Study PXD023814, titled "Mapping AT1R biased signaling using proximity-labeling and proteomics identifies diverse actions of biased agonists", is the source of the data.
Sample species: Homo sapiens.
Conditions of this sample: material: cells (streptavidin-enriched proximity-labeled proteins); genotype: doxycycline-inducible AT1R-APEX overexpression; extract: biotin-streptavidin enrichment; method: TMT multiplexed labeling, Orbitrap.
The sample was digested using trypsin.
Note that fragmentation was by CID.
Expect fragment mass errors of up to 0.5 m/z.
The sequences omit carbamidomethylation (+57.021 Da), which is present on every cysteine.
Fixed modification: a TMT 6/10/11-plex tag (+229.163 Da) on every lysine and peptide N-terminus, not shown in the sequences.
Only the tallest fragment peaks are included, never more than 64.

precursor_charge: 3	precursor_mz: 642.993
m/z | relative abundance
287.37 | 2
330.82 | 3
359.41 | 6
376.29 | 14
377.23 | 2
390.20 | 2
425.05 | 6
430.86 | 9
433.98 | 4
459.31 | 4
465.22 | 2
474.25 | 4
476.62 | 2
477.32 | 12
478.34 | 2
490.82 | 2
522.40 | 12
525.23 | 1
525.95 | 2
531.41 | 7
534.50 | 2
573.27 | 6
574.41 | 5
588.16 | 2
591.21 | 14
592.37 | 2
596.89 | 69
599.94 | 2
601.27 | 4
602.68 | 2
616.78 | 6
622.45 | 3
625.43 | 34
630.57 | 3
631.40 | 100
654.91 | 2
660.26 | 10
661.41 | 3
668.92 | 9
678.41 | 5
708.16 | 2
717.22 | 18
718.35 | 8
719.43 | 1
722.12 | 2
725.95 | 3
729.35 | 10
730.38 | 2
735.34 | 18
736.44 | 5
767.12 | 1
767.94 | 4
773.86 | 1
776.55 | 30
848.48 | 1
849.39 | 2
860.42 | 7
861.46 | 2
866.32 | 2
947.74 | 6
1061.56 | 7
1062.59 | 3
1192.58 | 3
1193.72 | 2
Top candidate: EEIQMSNMGSNTK - very strong
Modifications: only the fixed ones; Theoretical neutral mass: 1925.9592 Da; Share of listed intensity explained: 56%; Bond coverage: 10 of 12; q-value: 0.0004; From protein: Catenin delta-1 (CTNND1, O60716)
Fragment ions:
b8^2: 596.89
b9^2: 625.43
b12^2: 776.55
y5: 735.34
y1: 376.29
b7-H2O^2: 522.40
y2: 477.32
b4: 729.35
b5^2: 430.86
b10^2: 668.92
b7: 1061.56
b5: 860.42
b7^2: 531.41
y4: 678.41
y5 13C: 736.44
y2-H2O: 459.31
b3: 601.27
y6^2: 433.98
b6^2: 474.25
b11^2: 725.95
b8: 1192.58
b7 13C: 1062.59
y7^2: 490.82
y2 13C: 478.34
y6: 866.32
y1 13C: 377.23
y8^2: 534.50
b5 13C: 861.46
b6-H2O^2: 465.22
b8 13C: 1193.72
b4 13C: 730.38